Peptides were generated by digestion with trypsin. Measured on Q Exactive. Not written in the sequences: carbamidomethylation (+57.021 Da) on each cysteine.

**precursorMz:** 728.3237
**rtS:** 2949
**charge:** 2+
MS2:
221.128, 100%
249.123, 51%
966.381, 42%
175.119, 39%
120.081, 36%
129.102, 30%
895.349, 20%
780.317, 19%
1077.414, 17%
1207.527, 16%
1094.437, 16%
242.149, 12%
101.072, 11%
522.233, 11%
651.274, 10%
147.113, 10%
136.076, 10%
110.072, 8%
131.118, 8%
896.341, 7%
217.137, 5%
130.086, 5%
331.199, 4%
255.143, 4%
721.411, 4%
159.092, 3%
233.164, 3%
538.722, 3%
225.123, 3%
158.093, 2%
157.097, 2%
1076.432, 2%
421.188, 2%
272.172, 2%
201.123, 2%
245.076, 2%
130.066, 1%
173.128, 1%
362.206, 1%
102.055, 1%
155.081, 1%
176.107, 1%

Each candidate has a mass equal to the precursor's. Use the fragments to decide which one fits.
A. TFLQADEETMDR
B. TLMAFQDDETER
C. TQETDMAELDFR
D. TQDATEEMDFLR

Candidate A: TFLQADEETMDR. Matches (b and y ions) = 11 for A, 1 for B, 1 for C and 1 for D.

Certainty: secure
Peak assignments: y1 175.119, y3 421.188, y4 522.233, y5 651.274, y6 780.317, y7 895.349, y8 966.381, y9 1094.437, y10 1207.527, b2 249.123, b3 362.206, y1-17 158.093, y9-18 1076.432, y9-17 1077.414, y9-18^2 538.722, a2 221.128, LQ internal 242.149, DE internal 245.076, imm(Q) 101.072, imm(E) 102.055, imm(F) 120.081